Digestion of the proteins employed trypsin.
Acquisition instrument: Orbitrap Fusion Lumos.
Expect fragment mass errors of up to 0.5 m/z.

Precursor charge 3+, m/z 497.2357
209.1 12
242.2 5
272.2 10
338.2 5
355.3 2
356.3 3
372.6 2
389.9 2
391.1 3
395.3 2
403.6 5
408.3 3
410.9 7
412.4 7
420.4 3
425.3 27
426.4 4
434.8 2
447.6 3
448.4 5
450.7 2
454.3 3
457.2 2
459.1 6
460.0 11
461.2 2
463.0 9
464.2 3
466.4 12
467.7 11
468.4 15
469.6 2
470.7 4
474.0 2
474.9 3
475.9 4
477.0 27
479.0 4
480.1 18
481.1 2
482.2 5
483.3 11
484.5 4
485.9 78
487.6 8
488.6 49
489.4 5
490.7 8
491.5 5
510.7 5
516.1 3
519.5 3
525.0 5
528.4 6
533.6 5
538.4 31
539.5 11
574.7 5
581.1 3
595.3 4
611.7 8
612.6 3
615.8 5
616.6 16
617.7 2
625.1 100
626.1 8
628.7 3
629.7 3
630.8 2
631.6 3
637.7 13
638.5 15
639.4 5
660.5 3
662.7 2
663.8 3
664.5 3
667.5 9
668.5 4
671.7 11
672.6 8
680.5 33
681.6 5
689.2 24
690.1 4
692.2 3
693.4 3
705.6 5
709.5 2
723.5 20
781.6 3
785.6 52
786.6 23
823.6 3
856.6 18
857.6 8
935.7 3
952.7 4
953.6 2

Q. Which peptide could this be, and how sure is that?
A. LQTHDNNEIYDK
P(correct): 99%

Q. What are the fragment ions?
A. b2 242.2 | y3 425.3 | y3 isotope 426.4 | y11^3+ 460.0 | b8^2+ 477.0 | y4 538.4 | y4 isotope 539.5 | b5 595.3 | y10^2+ 625.1 | y5 667.5 | y5 isotope 668.5 | y11^2+ 689.2 | b6 709.5 | b8 952.7 | b8 isotope 953.6